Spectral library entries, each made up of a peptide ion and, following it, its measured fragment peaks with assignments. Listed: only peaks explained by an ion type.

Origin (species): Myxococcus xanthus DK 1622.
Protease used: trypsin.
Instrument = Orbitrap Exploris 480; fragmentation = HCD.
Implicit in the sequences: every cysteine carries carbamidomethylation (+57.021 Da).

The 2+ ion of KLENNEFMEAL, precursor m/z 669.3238
251.122 / 0.051 = int FM-CO
261.091 / 0.405 = int ME
279.117 / 0.058 = int FM
314.171 / 0.082 = y(3)-H2O+
332.126 / 0.070 = int MEA
332.182 / 0.064 = y(3)+
364.682 / 0.119 = b(6)++
371.228 / 0.055 = b(3)+
408.158 / 0.077 = int EFM
438.216 / 0.140 = b(7)++
503.739 / 0.055 = b(8)++
559.751 / 0.059 = b(9)-NH3++
568.261 / 0.074 = b(9)++
582.290 / 0.068 = b(5)-NH3+
599.317 / 0.061 = b(5)+
711.338 / 0.072 = b(6)-NH3+
728.358 / 0.519 = b(6)+
847.430 / 0.238 = a(7)+
857.413 / 0.069 = b(7)-H2O+
858.402 / 0.143 = b(7)-NH3+
875.426 / 1.000 = b(7)+
978.467 / 0.119 = a(8)+
988.464 / 0.119 = b(8)-H2O+
1006.467 / 0.784 = b(8)+
1107.522 / 0.078 = a(9)+
1117.497 / 0.074 = b(9)-H2O+
1118.489 / 0.155 = b(9)-NH3+
1135.511 / 0.844 = b(9)+
1206.548 / 0.303 = b(10)+
Match probability: 0.99

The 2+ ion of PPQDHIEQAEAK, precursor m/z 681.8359
438.197 / 0.350 = b(4)+
473.224 / 0.207 = b(8)++
508.742 / 0.142 = b(9)++
573.258 / 0.405 = b(10)++
575.246 / 0.136 = b(5)+
633.309 / 1.000 = y(11)++
673.325 / 0.217 = parent-NH3++
817.378 / 0.190 = b(7)+
925.482 / 0.184 = y(8)+
1016.470 / 0.181 = b(9)+
1145.528 / 0.271 = b(10)+
Match probability: 0.99

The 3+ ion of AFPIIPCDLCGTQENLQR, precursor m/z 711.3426
303.175 / 0.309 = y(2)+
316.167 / 0.283 = b(3)+
324.229 / 0.680 = int PII
373.117 / 0.574 = int PCD
416.259 / 0.155 = y(3)+
429.253 / 0.254 = b(4)+
486.203 / 0.307 = int IPCD
530.306 / 0.308 = y(4)+
542.336 / 0.301 = b(5)+
659.345 / 0.615 = y(5)+
696.342 / 0.386 = int PIIPCD
770.384 / 0.151 = y(6)-NH3+
786.850 / 0.772 = y(13)-H2O++
795.863 / 1.000 = y(13)++
843.392 / 0.146 = y(14)-H2O++
888.443 / 0.274 = y(7)+
945.467 / 0.887 = y(8)+
1105.507 / 0.765 = y(9)+
1218.609 / 0.168 = y(10)+
1590.701 / 0.247 = y(13)+
Match probability: 0.90

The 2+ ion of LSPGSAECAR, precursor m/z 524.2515
313.152 / 0.010 = int PGSA
338.146 / 0.011 = y(6)-H2O++
406.186 / 0.035 = y(3)+
415.185 / 0.096 = y(8)-H2O++
424.191 / 1.000 = y(8)++
442.192 / 0.010 = int PGSAE
467.707 / 0.054 = y(9)++
515.245 / 0.013 = parent-H2O++
535.230 / 0.044 = y(4)+
606.268 / 0.055 = y(5)+
693.300 / 0.116 = y(6)+
732.309 / 0.012 = y(7)-H2O+
750.321 / 0.253 = y(7)+
830.347 / 0.011 = y(8)-NH3+
847.374 / 0.183 = y(8)+
934.405 / 0.016 = y(9)+
Match probability: 0.90

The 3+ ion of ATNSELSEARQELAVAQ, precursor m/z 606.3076
269.125 / 0.197 = b(3)-H2O+
287.136 / 0.169 = b(3)+
317.182 / 0.177 = y(3)+
331.124 / 0.164 = int NSE
374.168 / 0.189 = b(4)+
503.211 / 0.283 = b(5)+
594.283 / 0.270 = b(11)++
616.295 / 0.200 = b(6)+
649.802 / 0.266 = b(12)-H2O++
650.297 / 0.392 = b(12)-NH3++
658.808 / 1.000 = b(12)++
685.322 / 0.196 = b(7)-H2O+
706.348 / 0.413 = b(13)-H2O++
715.350 / 0.562 = b(13)++
741.862 / 0.477 = b(14)-H2O++
742.358 / 0.489 = b(14)-NH3++
750.867 / 0.348 = b(14)++
814.402 / 0.534 = y(15)-NH3++
1059.515 / 0.170 = b(10)+
1316.605 / 0.363 = b(12)+
1500.735 / 0.530 = b(14)+
Match probability: 0.99